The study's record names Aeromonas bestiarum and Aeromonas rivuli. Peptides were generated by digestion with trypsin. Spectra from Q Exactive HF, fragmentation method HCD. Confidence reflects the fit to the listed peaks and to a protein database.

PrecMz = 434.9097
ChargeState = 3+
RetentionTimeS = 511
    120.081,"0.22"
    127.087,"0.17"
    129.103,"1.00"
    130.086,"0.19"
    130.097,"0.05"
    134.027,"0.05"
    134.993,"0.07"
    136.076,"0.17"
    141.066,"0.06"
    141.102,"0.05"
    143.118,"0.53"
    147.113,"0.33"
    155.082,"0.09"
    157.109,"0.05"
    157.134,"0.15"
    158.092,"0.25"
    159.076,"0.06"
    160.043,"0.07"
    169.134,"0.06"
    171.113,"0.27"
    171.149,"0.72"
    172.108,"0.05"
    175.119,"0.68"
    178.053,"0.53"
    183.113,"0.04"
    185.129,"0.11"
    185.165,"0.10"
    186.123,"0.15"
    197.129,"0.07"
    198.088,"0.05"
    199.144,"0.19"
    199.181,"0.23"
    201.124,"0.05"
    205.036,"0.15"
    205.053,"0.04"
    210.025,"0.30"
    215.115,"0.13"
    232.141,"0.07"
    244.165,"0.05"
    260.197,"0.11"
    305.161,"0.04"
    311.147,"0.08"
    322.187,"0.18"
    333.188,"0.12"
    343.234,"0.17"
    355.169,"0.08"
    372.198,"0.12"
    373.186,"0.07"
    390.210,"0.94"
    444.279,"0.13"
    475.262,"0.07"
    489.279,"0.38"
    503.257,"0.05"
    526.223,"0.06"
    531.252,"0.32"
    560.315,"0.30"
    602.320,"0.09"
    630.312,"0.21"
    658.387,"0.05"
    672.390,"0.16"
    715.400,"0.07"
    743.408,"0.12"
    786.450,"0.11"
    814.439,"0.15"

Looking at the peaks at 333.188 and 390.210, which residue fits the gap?
Spacing 57.022 -> glycine (G), residue mass 57.021.

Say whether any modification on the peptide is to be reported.
Nope.

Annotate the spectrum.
{"y1-18": 157.109, "y1-17": 158.092, "y1": 175.119, "y2-17": 215.115, "y2": 232.141, "y3": 333.188, "y4-18": 372.198, "y4-17": 373.186, "y4": 390.210, "y5": 489.279, "a5": 503.257, "b5": 531.252, "y6": 560.315, "b7": 743.408, "a8": 786.450, "b8": 814.439}

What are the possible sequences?
STRGEVLAVGTGR, secure, 99%

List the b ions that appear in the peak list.
b5, b7 and b8.

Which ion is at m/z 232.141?
The peak at m/z 232.141 is the ion y2, which here means the last 2 residues (GR), charge 1+.